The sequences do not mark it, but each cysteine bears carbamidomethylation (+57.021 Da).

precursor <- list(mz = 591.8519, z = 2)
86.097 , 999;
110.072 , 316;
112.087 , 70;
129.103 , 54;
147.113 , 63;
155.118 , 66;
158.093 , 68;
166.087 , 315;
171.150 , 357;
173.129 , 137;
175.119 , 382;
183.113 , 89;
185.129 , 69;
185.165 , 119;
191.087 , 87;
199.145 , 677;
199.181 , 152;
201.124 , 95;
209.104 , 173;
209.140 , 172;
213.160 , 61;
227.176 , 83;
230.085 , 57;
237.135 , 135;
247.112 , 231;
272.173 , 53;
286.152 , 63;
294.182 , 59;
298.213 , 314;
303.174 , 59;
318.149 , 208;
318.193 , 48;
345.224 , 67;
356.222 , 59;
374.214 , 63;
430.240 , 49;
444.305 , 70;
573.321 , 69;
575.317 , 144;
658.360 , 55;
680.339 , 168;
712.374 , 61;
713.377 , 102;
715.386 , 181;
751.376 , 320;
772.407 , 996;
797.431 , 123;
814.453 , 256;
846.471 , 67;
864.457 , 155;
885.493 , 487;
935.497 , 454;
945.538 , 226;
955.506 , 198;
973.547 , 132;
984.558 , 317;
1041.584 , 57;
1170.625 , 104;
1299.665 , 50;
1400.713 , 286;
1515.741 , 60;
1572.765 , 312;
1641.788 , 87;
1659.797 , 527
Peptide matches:
1. VVVLGGGQVAQR - 99%
Molecular formula: C51H91N17O15
Theoretical neutral mass: 1181.6881 Da
Cleavages seen: 7 of 11
Order not fixed by the main ion series: G7-V9, A10-Q11
Identified fragments:
86.097,L/I immonium
772.407,y8
199.145,b2
885.493,y9
175.119,y1
171.150,a2
984.558,y10
298.213,b3
715.386,y7
185.165,internal VL-CO
112.087,R-NH3 immonium
158.093,y1-NH3
374.214,y3
286.152,y2-NH3
213.160,internal VL
658.360,y6

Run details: In terms of species, the sample is from Streptomyces rimosus subsp. rimosus. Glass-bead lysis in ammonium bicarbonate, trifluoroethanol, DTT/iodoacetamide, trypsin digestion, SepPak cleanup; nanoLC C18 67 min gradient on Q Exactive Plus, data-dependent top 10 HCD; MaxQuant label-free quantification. Experimental condition: material: cells. Digestion was done with trypsin. Fragment peaks have been charge-reduced to 1+ wherever their charge could be determined.